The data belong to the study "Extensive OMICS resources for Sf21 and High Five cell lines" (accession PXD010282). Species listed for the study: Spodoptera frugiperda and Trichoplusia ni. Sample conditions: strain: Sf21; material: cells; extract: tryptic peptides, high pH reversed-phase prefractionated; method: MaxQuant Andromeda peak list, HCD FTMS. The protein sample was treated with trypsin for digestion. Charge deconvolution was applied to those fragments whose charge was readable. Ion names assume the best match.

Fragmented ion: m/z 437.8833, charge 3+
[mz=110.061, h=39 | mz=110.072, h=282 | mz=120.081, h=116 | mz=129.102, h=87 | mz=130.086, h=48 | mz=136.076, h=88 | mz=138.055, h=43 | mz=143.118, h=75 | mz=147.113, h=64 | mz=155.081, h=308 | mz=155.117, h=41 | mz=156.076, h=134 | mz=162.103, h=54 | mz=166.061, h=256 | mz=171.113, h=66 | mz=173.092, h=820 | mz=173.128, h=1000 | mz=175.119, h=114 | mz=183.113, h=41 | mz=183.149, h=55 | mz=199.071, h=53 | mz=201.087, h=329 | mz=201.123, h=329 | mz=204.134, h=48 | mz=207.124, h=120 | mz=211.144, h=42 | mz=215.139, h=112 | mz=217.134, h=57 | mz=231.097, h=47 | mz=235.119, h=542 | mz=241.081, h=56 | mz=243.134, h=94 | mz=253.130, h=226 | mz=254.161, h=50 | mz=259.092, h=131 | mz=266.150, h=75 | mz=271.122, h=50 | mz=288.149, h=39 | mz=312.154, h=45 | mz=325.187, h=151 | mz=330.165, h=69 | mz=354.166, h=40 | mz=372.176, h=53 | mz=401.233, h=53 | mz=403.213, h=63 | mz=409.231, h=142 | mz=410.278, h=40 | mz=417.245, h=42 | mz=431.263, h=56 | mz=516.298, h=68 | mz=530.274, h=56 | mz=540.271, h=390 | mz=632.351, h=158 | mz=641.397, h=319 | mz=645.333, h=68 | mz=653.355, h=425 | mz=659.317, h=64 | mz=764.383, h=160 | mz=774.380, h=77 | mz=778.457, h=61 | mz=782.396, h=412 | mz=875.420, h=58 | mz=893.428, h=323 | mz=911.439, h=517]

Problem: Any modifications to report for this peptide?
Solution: No modification to report.

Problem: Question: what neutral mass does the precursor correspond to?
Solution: From (m/z − 1.00728) × 3 we get 1310.628 Da.

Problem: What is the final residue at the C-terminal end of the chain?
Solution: Lysine, written K.

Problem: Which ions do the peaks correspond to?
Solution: 147.113 = y1 +K; 204.134 = y2 +G; 431.263 = y4 +LN; 774.380 = y7 +PMD; 911.439 = y8 +H; 173.092 = b2 +AT; 129.102 = y1-H2O; 130.086 = y1-NH3; 659.317 = y6-H2O; 330.165 = y6-H2O^2; 893.428 = y8-H2O; 155.081 = b2-H2O; 110.072 = immonium H

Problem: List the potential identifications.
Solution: {"ATDLHPMDLNGK": 0.99}

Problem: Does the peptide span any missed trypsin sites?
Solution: Missed cleavages: none.

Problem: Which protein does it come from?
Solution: Otoferlin isoform X1 (LOC118273290, A0A9R0F5Y7, Spodoptera frugiperda), residues 1590 to 1601 (not unique: other genes encoding it, 2).

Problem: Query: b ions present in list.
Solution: b2.